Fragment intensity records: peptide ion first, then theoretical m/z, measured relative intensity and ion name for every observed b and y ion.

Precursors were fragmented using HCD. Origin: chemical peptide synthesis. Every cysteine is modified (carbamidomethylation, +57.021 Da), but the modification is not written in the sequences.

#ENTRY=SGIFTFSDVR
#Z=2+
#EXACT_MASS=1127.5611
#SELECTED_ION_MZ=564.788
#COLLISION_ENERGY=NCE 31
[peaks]
* 145.06,"4" "b2"
* 175.12,"9" "y1"
* 258.14,"44" "b3"
* 274.19,"51" "y2"
* 389.21,"5" "y3"
* 405.21,"5" "b4"
* 436.22,"3" "y7++"
* 476.25,"19" "y4"
* 506.26,"3" "b5"
* 623.31,"53" "y5"
* 724.36,"82" "y6"
* 871.43,"100" "y7"
* 984.51,"2" "y8"

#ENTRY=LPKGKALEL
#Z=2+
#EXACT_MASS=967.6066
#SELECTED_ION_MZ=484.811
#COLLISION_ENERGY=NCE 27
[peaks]
* 132.10,"12" "y1"
* 211.14,"6" "b2"
* 261.14,"1" "y2"
* 339.24,"2" "b3"
* 379.74,"16" "y7++"
* 396.26,"2" "b4"
* 419.26,"18" "b8++"
* 428.27,"100" "y8++"
* 595.39,"3" "b6"
* 630.38,"13" "y6"
* 708.48,"6" "b7"
* 758.48,"21" "y7"
* 837.52,"4" "b8"
* 855.53,"14" "y8"

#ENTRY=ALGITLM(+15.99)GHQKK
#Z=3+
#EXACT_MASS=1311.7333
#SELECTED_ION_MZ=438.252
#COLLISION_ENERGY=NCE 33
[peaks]
* 147.11,"29" "y1"
* 185.13,"51" "b2"
* 242.15,"17" "b3"
* 275.21,"16" "y2"
* 299.18,"1" "y5++"
* 372.69,"16" "y6++"
* 403.27,"12" "y3"
* 429.24,"24" "y7++"
* 479.76,"65" "y8++"
* 536.30,"14" "y9++"
* 540.33,"11" "y4"
* 564.81,"100" "y10++"
* 597.35,"42" "y5"
* 621.36,"7" "y11++"
* 744.38,"47" "y6"
* 857.47,"23" "y7"
* 958.51,"37" "y8"

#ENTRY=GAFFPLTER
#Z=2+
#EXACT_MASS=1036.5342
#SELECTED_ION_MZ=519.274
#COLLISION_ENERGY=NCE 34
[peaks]
* 129.07,"2" "b2"
* 175.12,"7" "y1"
* 276.13,"23" "b3"
* 304.16,"1" "y2"
* 308.18,"21" "y5++"
* 381.71,"4" "y6++"
* 405.21,"6" "y3"
* 518.29,"7" "y4"
* 615.35,"100" "y5"
* 762.41,"22" "y6"
* 909.48,"6" "y7"

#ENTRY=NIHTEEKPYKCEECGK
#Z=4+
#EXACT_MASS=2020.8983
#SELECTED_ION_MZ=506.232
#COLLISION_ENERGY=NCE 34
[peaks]
* 147.11,"13" "y1"
* 204.13,"14" "y2"
* 228.13,"4" "b2"
* 364.16,"20" "y3"
* 365.19,"10" "b3"
* 390.84,"20" "y9+++"
* 391.64,"5" "y6++"
* 455.69,"10" "y7++"
* 466.24,"5" "b4"
* 476.55,"4" "y11+++"
* 493.21,"13" "y4"
* 537.22,"13" "y8++"
* 553.24,"12" "y13+++"
* 553.59,"9" "b13+++"
* 585.75,"100" "y9++"
* 595.28,"9" "b5"
* 598.93,"62" "y14+++"
* 622.25,"16" "y5"
* 636.63,"3" "y15+++"
* 649.80,"18" "y10++"
* 714.32,"6" "y11++"
* 724.33,"12" "b6"
* 778.84,"7" "y12++"
* 782.28,"41" "y6"
* 829.36,"20" "y13++"
* 829.88,"13" "b13++"
* 852.42,"2" "b7"
* 910.38,"21" "y7"
* 1073.44,"12" "y8"
* 1170.49,"11" "y9"

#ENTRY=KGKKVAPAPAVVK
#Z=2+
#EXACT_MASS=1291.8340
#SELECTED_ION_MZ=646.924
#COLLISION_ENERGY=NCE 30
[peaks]
* 147.11,"26" "y1"
* 186.12,"11" "b2"
* 246.18,"49" "y2"
* 314.22,"39" "b3"
* 345.25,"12" "y3"
* 439.28,"5" "b9++"
* 442.31,"26" "b4"
* 474.80,"45" "b10++"
* 490.32,"12" "y10++"
* 513.34,"28" "y5"
* 524.34,"100" "b11++"
* 541.38,"27" "b5"
* 554.37,"19" "y11++"
* 573.87,"62" "b12++"
* 582.88,"40" "y12++"
* 612.42,"35" "b6"
* 681.43,"51" "y7"
* 752.47,"61" "y8"
* 780.51,"21" "b8"
* 851.53,"44" "y9"
* 948.60,"13" "b10"
* 979.63,"29" "y10"
* 1047.67,"41" "b11"
* 1146.74,"24" "b12"
* 1164.75,"11" "y12"

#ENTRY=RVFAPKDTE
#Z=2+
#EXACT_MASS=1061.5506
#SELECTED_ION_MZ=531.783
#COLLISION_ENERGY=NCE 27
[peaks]
* 148.06,"13" "y1"
* 249.11,"60" "y2"
* 350.22,"7" "b6++"
* 364.14,"11" "y3"
* 403.25,"17" "b3"
* 407.73,"80" "b7++"
* 458.26,"100" "b8++"
* 474.28,"87" "b4"
* 589.28,"29" "y5"
* 699.43,"72" "b6"
* 814.46,"60" "b7"

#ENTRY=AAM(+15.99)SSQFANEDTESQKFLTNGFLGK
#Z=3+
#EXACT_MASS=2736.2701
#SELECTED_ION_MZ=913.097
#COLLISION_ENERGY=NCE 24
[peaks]
* 143.08,"8" "b2"
* 204.13,"8" "y2"
* 290.12,"36" "b3"
* 317.22,"7" "y3"
* 377.15,"19" "b4"
* 464.18,"14" "b5"
* 521.31,"5" "y5"
* 562.83,"3" "y10++"
* 592.24,"14" "b6"
* 635.35,"5" "y6"
* 670.37,"12" "y12++"
* 734.89,"3" "y13++"
* 736.40,"12" "y7"
* 739.31,"19" "b7"
* 785.42,"12" "y14++"
* 810.35,"8" "b8"
* 842.93,"15" "y15++"
* 849.48,"8" "y8"
* 964.47,"49" "y17++"
* 996.55,"14" "y9"
* 999.99,"93" "y18++"
* 1073.53,"100" "y19++"
* 1124.65,"3" "y10"
* 1137.56,"54" "y20++"
* 1181.07,"61" "y21++"
* 1224.59,"92" "y22++"
* 1267.58,"2" "b23++"
* 1298.11,"7" "y23++"
* 1339.74,"3" "y12"
* 1569.83,"2" "y14"
* 1684.85,"2" "y15"

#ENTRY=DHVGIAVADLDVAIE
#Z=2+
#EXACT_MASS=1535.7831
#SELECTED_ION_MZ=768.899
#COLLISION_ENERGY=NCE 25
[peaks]
* 148.06,"23" "y1"
* 253.09,"2" "b2"
* 261.14,"69" "y2"
* 332.18,"14" "y3"
* 352.16,"3" "b3"
* 409.18,"2" "b4"
* 431.25,"4" "y4"
* 439.72,"4" "b9++"
* 496.26,"10" "b10++"
* 522.27,"9" "b5"
* 546.28,"2" "y5"
* 553.78,"64" "b11++"
* 593.30,"10" "b6"
* 603.31,"100" "b12++"
* 638.83,"86" "b13++"
* 692.37,"21" "b7"
* 695.37,"11" "b14++"
* 763.41,"12" "b8"
* 845.43,"3" "y8"
* 878.44,"11" "b9"
* 991.52,"13" "b10"
* 1106.55,"56" "b11"
* 1205.62,"38" "b12"
* 1276.65,"99" "b13"
* 1389.74,"4" "b14"

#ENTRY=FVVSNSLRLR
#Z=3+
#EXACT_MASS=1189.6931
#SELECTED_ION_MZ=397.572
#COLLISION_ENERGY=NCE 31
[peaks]
* 175.12,"10" "y1"
* 247.14,"6" "b2"
* 288.20,"2" "y2"
* 322.71,"1" "y5++"
* 379.74,"2" "y6++"
* 423.25,"19" "y7++"
* 472.79,"100" "y8++"
* 522.32,"26" "y9++"
* 845.50,"2" "y7"

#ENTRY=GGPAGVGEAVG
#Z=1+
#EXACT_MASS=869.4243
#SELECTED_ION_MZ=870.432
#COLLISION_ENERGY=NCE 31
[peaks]
* 175.11,"4" "y2"
* 212.10,"19" "b3"
* 246.14,"3" "y3"
* 283.14,"30" "b4"
* 340.16,"87" "b5"
* 432.21,"2" "y5"
* 439.23,"100" "b6"
* 496.25,"16" "b7"
* 531.28,"5" "y6"
* 588.30,"8" "y7"
* 625.29,"25" "b8"
* 696.33,"59" "b9"
* 756.39,"20" "y9"
* 795.40,"29" "b10"
* 813.41,"1" "y10"

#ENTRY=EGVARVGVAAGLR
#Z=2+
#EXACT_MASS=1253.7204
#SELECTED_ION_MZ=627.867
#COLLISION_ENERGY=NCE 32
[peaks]
* 175.12,"46" "y1"
* 187.07,"13" "b2"
* 286.14,"9" "b3"
* 288.20,"2" "y2"
* 345.22,"3" "y3"
* 357.18,"3" "b4"
* 416.26,"6" "y4"
* 420.24,"2" "b9++"
* 449.78,"2" "y9++"
* 455.76,"2" "b10++"
* 484.27,"2" "b11++"
* 485.30,"3" "y10++"
* 487.30,"11" "y5"
* 513.28,"11" "b5"
* 534.84,"3" "y11++"
* 563.35,"100" "y12++"
* 586.37,"5" "y6"
* 612.35,"2" "b6"
* 643.39,"42" "y7"
* 669.37,"3" "b7"
* 742.46,"33" "y8"
* 768.44,"7" "b8"
* 839.47,"9" "b9"
* 910.51,"9" "b10"
* 967.53,"21" "b11"
* 1080.62,"19" "b12"

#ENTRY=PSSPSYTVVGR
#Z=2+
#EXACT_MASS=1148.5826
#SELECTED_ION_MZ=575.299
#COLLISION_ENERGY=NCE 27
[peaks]
* 185.09,"27" "b2"
* 232.14,"5" "y2"
* 272.12,"27" "b3"
* 331.21,"5" "y3"
* 430.28,"5" "y4"
* 439.74,"28" "y8++"
* 456.21,"1" "b5"
* 483.26,"31" "y9++"
* 531.32,"14" "y5"
* 694.39,"11" "y6"
* 781.42,"16" "y7"
* 878.47,"100" "y8"
* 918.46,"1" "b9"
* 965.51,"49" "y9"
* 1052.54,"41" "y10"